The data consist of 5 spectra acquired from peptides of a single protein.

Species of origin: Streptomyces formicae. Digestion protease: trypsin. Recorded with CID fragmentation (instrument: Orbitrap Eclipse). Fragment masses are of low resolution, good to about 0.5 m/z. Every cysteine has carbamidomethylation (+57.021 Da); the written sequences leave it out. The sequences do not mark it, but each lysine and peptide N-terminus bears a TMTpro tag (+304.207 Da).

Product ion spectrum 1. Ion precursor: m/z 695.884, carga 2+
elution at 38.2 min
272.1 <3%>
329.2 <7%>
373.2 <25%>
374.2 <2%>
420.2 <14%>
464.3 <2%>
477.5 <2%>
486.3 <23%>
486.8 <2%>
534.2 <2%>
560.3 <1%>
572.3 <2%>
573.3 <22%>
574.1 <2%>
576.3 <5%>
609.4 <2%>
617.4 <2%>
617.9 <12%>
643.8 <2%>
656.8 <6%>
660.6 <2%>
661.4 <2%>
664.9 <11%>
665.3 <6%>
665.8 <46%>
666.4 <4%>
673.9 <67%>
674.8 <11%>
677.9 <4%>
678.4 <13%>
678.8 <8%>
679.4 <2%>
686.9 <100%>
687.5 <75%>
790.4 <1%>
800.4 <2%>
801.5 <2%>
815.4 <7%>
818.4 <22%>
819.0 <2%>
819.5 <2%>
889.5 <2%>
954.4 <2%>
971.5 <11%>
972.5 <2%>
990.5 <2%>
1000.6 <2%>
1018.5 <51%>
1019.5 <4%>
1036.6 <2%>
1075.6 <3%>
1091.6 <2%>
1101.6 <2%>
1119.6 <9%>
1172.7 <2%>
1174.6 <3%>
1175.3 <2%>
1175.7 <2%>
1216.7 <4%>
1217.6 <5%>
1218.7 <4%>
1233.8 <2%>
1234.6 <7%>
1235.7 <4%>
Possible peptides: {"DRIEAETPR": 0.99}
Fragment annotation: y2 272.1 | y3 373.2 | y3 iso1 374.2 | b1 420.2 | y8++ 486.3 | y5 573.3 | y5 iso1 574.1 | b2 576.3 | parent-H2O++ 686.9 | b4-NH3 801.5 | y7 815.4 | b4 818.4 | b5 889.5 | y8-NH3 954.4 | y8 971.5 | y8 iso1 972.5 | a6 990.5 | b6-H2O 1000.6 | b6 1018.5 | b6 iso1 1019.5 | b7-H2O 1101.6 | b7 1119.6 | b8 1216.7

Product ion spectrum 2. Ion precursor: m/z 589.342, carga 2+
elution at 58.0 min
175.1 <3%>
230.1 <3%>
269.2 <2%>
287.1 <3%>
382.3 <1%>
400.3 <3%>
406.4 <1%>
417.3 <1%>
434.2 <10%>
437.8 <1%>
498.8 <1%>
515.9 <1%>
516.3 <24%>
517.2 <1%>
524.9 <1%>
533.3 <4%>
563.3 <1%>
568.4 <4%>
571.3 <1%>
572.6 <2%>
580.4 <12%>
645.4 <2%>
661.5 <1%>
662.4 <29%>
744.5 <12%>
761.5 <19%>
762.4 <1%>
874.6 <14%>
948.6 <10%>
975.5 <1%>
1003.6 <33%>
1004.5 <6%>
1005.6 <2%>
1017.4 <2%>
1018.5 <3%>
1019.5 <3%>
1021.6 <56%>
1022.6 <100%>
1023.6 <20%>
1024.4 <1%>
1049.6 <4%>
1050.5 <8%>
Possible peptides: {"EVEVLER": 0.99}
Fragment annotation: y1 175.1 | y2-NH3 287.1 | y3-NH3 400.3 | y3 417.3 | b1 434.2 | y4 516.3 | y4 iso1 517.2 | b2 533.3 | parent-H2O++ 580.4 | y5 645.4 | b3 662.4 | y6 744.5 | b4 761.5 | b4 iso1 762.4 | b5 874.6 | b6 1003.6 | b6 iso1 1004.5

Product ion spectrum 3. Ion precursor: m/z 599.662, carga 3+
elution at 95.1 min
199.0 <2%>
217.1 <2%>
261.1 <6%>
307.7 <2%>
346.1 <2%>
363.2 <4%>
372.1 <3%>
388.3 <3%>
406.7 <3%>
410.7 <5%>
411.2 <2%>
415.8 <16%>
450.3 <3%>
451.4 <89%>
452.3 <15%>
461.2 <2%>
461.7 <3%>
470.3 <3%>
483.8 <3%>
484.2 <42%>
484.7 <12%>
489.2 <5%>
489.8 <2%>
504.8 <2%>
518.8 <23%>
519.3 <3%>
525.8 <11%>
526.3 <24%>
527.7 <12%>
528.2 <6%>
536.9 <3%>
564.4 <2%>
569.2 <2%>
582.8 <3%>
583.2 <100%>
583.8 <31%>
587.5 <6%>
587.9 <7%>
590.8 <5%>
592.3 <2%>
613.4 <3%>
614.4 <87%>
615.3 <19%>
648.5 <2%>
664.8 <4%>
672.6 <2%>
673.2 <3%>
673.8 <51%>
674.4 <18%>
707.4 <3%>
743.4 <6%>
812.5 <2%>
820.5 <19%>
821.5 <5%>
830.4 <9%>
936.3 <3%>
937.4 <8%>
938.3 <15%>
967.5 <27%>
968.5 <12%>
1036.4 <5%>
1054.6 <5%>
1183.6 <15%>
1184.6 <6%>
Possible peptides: {"WTDLFSEYK": 0.99}
Fragment annotation: y2++ 307.7 | y4-H2O++ 406.7 | b4++ 410.7 | y4++ 415.8 | y1 451.4 | y1 iso1 452.3 | b5++ 484.2 | y5++ 489.2 | b6-H2O++ 518.8 | b6++ 527.7 | y6-H2O++ 536.9 | b7-H2O++ 583.2 | b2 592.3 | y2 614.4 | y2 iso1 615.3 | b8-H2O++ 664.8 | b8++ 673.8 | b3 707.4 | y3 743.4 | b4 820.5 | b4 iso1 821.5 | y4 830.4 | b5 967.5 | b5 iso1 968.5 | b6 1054.6 | b7 1183.6 | b7 iso1 1184.6

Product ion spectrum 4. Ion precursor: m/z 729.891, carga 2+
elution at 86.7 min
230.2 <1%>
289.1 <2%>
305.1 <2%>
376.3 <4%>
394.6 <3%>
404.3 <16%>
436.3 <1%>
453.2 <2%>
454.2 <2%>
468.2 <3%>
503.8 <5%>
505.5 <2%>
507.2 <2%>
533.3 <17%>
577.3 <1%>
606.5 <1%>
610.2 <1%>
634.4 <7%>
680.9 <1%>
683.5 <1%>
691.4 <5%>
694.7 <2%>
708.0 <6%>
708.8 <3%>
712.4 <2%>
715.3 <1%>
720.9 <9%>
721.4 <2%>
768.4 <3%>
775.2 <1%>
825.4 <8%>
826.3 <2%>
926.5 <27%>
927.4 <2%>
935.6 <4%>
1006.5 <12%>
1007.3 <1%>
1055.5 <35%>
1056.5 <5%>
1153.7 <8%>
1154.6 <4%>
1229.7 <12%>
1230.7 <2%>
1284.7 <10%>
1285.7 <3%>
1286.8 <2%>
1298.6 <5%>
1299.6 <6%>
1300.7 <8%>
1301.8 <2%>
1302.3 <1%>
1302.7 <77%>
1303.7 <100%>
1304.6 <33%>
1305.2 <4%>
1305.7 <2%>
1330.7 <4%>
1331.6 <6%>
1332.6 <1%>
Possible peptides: {"VETGPFAFMR": 0.99}
Fragment annotation: y2-NH3 289.1 | a1 376.3 | b1 404.3 | b2 533.3 | b3 634.4 | b4 691.4 | parent-H2O++ 720.9 | y6 768.4 | y7 825.4 | y7 iso1 826.3 | y8 926.5 | y8 iso1 927.4 | b6 935.6 | b7 1006.5 | b7 iso1 1007.3 | y9 1055.5 | y9 iso1 1056.5 | b8 1153.7 | b8 iso1 1154.6 | b9 1284.7 | b9 iso1 1285.7

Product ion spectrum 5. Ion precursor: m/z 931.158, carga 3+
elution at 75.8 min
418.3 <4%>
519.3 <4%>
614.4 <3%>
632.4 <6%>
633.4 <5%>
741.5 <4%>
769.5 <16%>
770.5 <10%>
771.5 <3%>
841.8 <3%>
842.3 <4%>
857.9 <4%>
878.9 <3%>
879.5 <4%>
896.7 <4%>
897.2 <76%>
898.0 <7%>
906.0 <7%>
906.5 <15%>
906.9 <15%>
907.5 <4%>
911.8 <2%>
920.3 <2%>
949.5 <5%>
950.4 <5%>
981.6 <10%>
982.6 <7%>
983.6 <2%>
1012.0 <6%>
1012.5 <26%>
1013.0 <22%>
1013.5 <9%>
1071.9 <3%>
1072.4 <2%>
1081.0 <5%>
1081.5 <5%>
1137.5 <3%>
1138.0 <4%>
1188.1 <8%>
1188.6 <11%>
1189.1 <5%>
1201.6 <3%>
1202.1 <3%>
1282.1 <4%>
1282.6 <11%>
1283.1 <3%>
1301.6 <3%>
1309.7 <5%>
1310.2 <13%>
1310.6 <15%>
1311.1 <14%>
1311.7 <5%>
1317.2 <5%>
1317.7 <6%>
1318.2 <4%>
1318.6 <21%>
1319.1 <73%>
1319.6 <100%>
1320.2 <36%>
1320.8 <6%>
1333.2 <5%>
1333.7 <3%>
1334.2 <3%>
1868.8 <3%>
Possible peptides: {"LTLHPDENGKEWSWVSER": 0.99}
Fragment annotation: b1 418.3 | b2 519.3 | b3-H2O 614.4 | b4 769.5 | b4 iso1 770.5 | y12-H2O++ 897.2 | y12++ 906.0 | y7 949.5 | b6 981.6 | b6 iso1 982.6 | y14++ 1012.5

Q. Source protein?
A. PKS cyclase/dehydratase (KY5_6666c, A0A291QJP1).

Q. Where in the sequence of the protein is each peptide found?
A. WTDLFSEYK (28-36), EVEVLER (37-43), LTLHPDENGKEWSWVSER (52-69), VETGPFAFMR (83-92), DRIEAETPR (142-150).

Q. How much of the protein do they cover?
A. 53 of 153 residues (35%).